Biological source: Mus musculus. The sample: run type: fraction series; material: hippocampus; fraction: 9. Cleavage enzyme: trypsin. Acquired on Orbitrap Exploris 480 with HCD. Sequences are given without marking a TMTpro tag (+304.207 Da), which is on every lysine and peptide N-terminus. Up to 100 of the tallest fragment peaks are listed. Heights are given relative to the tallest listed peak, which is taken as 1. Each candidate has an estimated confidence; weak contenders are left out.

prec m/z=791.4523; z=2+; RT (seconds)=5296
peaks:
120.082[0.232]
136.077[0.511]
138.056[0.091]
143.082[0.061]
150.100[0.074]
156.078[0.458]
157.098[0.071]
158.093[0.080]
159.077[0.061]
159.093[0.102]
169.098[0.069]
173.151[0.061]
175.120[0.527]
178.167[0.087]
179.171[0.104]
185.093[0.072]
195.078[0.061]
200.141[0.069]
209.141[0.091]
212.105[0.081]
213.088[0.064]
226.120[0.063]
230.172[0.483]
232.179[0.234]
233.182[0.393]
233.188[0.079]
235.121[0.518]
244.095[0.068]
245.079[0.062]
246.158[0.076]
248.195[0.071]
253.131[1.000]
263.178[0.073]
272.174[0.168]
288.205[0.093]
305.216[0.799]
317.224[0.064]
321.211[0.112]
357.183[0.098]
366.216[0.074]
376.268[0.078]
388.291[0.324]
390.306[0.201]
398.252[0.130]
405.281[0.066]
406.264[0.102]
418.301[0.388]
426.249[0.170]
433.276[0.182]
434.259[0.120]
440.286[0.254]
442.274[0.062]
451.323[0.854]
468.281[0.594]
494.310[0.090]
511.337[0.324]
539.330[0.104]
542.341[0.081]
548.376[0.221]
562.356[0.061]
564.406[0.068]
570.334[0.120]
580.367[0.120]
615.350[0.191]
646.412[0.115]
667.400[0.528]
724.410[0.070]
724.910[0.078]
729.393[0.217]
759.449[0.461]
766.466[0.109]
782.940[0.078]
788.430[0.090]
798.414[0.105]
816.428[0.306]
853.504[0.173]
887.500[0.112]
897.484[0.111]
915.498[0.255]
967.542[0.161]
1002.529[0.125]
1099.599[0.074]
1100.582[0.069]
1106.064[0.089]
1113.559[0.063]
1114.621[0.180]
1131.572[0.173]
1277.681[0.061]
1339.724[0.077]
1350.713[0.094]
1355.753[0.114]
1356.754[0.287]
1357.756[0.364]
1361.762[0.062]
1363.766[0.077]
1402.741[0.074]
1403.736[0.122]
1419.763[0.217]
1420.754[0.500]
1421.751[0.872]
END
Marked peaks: 451.323 is y1, 580.367 is y2, 667.400 is y3, 766.466 is y4, 853.504 is y5, 967.542 is y6, 1114.621 is y7, 468.281 is b1, 615.350 is b2, 729.393 is b3, 816.428 is b4, 915.498 is b5, 1002.529 is b6, 1131.572 is b7, 562.356 is y2-H2O, 798.414 is b4-H2O, 897.484 is b5-H2O, 1113.559 is b7-H2O, 440.286 is a1, 788.430 is a4, 887.500 is a5, 782.940 is precursor-NH3^2, 120.082 is immonium F, 136.077 is immonium Y, 305.216 is whole tag
Peptide matches: {"YFNSVSEK": "90%"}
Elemental formula: C60[13C]14H114N12[15N]4O21 | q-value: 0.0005 | Observed mass: 1580.890 Da | Stretches of unproven order: none